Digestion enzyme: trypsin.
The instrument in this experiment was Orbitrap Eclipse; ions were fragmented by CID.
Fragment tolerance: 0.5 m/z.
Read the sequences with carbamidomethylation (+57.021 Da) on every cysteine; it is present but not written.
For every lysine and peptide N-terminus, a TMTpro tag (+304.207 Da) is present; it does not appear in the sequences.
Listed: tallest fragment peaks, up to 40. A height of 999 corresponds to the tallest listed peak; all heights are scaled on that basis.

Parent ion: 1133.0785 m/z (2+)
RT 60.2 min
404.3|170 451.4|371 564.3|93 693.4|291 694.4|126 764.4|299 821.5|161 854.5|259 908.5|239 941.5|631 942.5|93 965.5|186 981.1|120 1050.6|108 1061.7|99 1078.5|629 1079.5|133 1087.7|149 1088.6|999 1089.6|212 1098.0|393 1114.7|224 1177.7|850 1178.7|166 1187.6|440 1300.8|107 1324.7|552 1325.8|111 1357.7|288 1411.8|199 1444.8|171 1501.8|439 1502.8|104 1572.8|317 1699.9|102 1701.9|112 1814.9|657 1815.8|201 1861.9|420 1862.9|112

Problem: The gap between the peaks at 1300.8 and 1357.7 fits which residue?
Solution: The residue mass of glycine (G) is 57.0, which matches the gap of 56.9.

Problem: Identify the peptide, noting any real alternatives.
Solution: VCEAGSGLVFSCQDK
Reliability: confident

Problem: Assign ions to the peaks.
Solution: b1 (404.3); y1 (451.4); b2 (564.3); b3 (693.4); b4 (764.4); b5 (821.5); y4 (854.5); b6 (908.5); y5 (941.5); y5 13C (942.5); b7 (965.5); a8 (1050.6); b8 (1078.5); b8 13C (1079.5); y6 (1088.6); y6 13C (1089.6); b9 (1177.7); b9 13C (1178.7); y7 (1187.6); y8 (1300.8); b10 (1324.7); b10 13C (1325.8); y9 (1357.7); b11 (1411.8); y10 (1444.8); y11 (1501.8); y11 13C (1502.8); y12 (1572.8); b13 (1699.9); y13 (1701.9); b14 (1814.9); b14 13C (1815.8); y14 (1861.9); y14 13C (1862.9)

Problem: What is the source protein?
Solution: Tumor necrosis factor receptor superfamily member 16 (NGFR, P08138), residues 127 to 141.